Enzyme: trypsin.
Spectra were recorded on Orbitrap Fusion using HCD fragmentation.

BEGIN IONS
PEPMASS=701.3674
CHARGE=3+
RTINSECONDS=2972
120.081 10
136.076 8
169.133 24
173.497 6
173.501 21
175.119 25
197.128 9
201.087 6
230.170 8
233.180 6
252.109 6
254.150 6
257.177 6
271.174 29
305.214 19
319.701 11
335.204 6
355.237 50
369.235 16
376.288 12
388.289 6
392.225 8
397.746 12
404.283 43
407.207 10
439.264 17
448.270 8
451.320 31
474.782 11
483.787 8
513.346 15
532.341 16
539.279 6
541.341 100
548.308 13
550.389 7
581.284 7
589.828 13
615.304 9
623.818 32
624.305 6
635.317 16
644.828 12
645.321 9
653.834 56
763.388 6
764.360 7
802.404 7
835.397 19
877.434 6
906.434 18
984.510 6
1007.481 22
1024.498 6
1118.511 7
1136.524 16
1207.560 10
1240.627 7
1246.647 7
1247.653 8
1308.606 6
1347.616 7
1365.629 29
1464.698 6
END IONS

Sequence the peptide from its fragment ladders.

A precursor at m/z 701.3674 with charge 3+ means a neutral mass of 2101.080 Da.

The y series goes from the C-terminus, and its starting value is water plus a proton (19.018):
y1 175.119: +156.101 = R
y3 407.207: +232.088 = a gap that fits M + T (order open)
y5 635.317: +228.110 = a gap that fits D + L/I, or E + V, or M + P (order open)
y6 764.360: +129.043 = E
y7 835.397: +71.037 = A
y8 906.434: +71.037 = A
y9 1007.481: +101.047 = T
y10 1136.524: +129.043 = E
y11 1207.560: +71.036 = A
y12 1308.606: +101.046 = T
y13 1365.629: +57.023 = G
y14 1464.698: +99.069 = V
Difference between MH+ and the last y ion: 637.39 = an unassigned stretch

Beginning at a proton (1.007), read the b ions from the N-terminus:
b1 404.283: +403.276 = V with the terminal +304.21
b2 541.341: +137.058 = H

b 541.341 plus y 1464.698 differs from the neutral mass plus two protons by 97.06 = P

Putting the steps together: [+304.2071]-VHPVGTAETAAE(228.110 Da)(232.088 Da)R. This is not a full sequence.

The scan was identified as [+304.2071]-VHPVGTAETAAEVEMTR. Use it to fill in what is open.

228.110 Da is VE, whose residues add up to 228.111.
232.088 Da is MT, whose residues add up to 232.088.
The whole peptide comes to 2101.080 Da, against 2101.080 measured.

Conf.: 99%
Fragment assignments: 541.341 (b2); 404.283 (b1); 271.174 (b2(2+)); 1365.629 (y13); 175.119 (y1); 169.133 (int. PV-CO); 1007.481 (y9); 305.214 (whole tag); 835.397 (y7); 906.434 (y8); 439.264 (b6-H2O(2+)); 369.235 (b4(2+)); 1136.524 (y10); 635.317 (y5); 513.346 (a2); 548.308 (b8(2+)); 589.828 (b9-H2O(2+)); 397.746 (b5(2+)); 376.288 (a1); 319.701 (b3(2+)); 474.782 (b7-H2O(2+)); 407.207 (y3); 1207.560 (y11); 197.128 (int. PV); 483.787 (b7(2+)); 448.270 (b6(2+)); 764.360 (y6); 1347.616 (y13-H2O); 1118.511 (y10-H2O); 1308.606 (y12); 254.150 (int. PVG); 201.087 (int. AE); 1464.698 (y14)